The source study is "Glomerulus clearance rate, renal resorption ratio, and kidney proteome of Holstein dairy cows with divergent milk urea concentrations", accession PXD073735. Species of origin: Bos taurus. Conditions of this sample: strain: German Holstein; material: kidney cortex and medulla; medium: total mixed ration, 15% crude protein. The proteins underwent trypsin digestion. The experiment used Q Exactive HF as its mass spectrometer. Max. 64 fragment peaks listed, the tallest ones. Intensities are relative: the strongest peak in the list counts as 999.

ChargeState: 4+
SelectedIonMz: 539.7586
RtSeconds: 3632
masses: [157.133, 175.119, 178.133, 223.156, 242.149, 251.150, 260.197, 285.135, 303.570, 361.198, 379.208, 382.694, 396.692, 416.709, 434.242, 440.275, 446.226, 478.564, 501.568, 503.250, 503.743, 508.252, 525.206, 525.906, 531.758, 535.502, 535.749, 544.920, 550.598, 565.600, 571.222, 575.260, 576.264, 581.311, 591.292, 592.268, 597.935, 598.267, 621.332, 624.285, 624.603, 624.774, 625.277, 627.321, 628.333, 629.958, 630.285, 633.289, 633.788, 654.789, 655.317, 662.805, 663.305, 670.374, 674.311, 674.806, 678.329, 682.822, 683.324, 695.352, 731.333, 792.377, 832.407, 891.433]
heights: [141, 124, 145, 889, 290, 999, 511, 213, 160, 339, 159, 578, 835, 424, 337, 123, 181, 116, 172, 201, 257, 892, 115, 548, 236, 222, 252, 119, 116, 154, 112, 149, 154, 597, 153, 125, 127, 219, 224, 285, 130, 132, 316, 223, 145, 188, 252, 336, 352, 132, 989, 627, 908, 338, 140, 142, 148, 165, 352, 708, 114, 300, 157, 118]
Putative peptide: HLQEFHVNGFDHNFC[Propionamide]LK
Posterior probability: 99%
Mods: propionamide on C15
Formula: C98H138N28O26S
Calculated mass: 2155.0058 Da
Intensity explained: 71%
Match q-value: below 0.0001
Protein: Galactose mutarotase (GALM, Q5EA79)
Protein positions: 233-249
Observed mass: 2155.005 Da
Residues whose order the peaks leave open: H1-L2, F10-D11, L16-K17
Marked peaks: 251.150 = b2, 655.317 = b5, 663.305 = b11 2+ iso1, 508.252 = b4, 223.156 = a2, 396.692 = b6 2+, 695.352 = y5, 662.805 = b11 2+, 581.311 = y4, 525.906 = b13 3+, 260.197 = y2, 416.709 = y6 2+, 633.788 = y10 2+ iso1, 361.198 = b3-H2O, 434.242 = y3, 633.289 = y10 2+, 792.377 = b6, 242.149 = int LQ, 624.285 = y10-H2O 2+, 535.749 = precursor-NH3 4+ iso1, 531.758 = b9 2+, 627.321 = a5, 535.502 = precursor-NH3 4+, 285.135 = int FH, 503.250 = b8 2+, 446.226 = b7 2+, 682.822 = y11 2+, 379.208 = b3, 832.407 = y6, 576.264 = y9 2+, 678.329 = y5-NH3, 674.311 = y11-NH3 2+, 624.774 = y10-NH3 2+, 731.333 = b12 2+